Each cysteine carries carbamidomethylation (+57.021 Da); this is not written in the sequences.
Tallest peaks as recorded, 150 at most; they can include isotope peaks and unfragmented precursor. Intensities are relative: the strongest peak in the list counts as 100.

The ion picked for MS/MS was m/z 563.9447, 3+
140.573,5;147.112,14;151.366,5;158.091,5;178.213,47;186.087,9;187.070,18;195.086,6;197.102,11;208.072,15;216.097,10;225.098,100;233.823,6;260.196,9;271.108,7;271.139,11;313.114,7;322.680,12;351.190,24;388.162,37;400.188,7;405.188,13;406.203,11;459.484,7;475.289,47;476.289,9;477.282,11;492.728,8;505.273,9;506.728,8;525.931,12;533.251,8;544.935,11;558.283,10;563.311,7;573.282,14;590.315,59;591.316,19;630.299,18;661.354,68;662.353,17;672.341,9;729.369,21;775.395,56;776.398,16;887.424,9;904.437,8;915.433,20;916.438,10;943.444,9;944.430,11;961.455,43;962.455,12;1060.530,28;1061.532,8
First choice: SHYK(gg)VGENADSQIK [very high, 99%]
Calculated monoisotopic mass: 1688.8118 Da
Precursor mass error: +0.3 ppm
Intensity explained: 72%
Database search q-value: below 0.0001
Protein: Histone H1.0 (H1-0, P07305)
Taxon: Homo sapiens
Precursor neutral mass: 1688.812 Da
Residues the ladder does not order: S1-H2, S11-Q12
Fragment matches: {"147.112": "y1", "158.091": "internal-NA-CO", "186.087": "internal-NA", "187.070": "internal-GE", "197.102": "a2", "216.097": "internal-SQ", "225.098": "b2", "260.196": "y2", "388.162": "b3", "475.289": "y4", "476.289": "y4 13C", "506.728": "b8-NH3(2+)", "573.282": "y5-NH3", "590.315": "y5", "591.316": "y5 13C", "630.299": "b4", "661.354": "y6", "662.353": "y6 13C", "729.369": "b5", "775.395": "y7", "776.398": "y7 13C", "904.437": "y8", "915.433": "b7", "916.438": "b7 13C", "943.444": "y9-H2O", "944.430": "y9-NH3", "961.455": "y9", "962.455": "y9 13C", "1060.530": "y10", "1061.532": "y10 13C"}

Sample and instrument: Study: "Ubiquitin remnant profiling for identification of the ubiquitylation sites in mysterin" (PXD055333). Organism of origin: Homo sapiens. The peptides come from proteins digested with trypsin. For these measurements the instrument was Orbitrap Fusion Lumos and fragmentation was done by HCD.